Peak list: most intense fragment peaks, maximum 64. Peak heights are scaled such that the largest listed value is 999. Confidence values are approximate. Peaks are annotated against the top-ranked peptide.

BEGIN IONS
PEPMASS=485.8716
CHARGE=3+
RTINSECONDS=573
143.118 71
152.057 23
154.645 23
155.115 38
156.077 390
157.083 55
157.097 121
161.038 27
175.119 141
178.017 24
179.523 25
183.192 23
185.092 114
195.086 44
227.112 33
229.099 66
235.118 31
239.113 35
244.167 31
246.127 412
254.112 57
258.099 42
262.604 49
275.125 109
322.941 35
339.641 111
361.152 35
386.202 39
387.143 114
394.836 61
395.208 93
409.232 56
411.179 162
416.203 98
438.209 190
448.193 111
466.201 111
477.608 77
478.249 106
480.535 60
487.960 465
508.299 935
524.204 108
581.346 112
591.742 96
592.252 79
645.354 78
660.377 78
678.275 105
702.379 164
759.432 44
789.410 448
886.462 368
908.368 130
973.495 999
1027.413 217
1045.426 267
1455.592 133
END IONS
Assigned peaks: {"y1 +H": 156.077, "y2 +A": 227.112, "y3 +C[+57.0215]": 387.143, "y4 +H": 524.204, "y4(2+)": 262.604, "y6 +GP": 678.275, "y6(2+)": 339.641, "y8 +TE": 908.368, "y9 +H": 1045.426, "y10(2+) +H": 591.742, "b3 +C[+57.0215]LH": 411.179, "y9-H2O": 1027.413, "a2": 246.127, "precursor": 1455.592}
Putative peptide: C[+57.0215]LHHTEGPHC[+57.0215]AH
Reliability: almost certain
Elemental formula: C59H86N22O18S2
Intensity explained: 28%
Source protein: Laminin subunit beta-2 (LAMB2, P55268)
Position in protein: 1010-1021
Termini: one end was not made by the enzyme

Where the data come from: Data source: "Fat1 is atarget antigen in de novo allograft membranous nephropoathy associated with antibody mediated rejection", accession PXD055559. The sample was taken from Homo sapiens. The sample: material: kidney allograft glomeruli (laser-microdissected, FFPE). Cleaved with trypsin. Spectrometer: Q Exactive.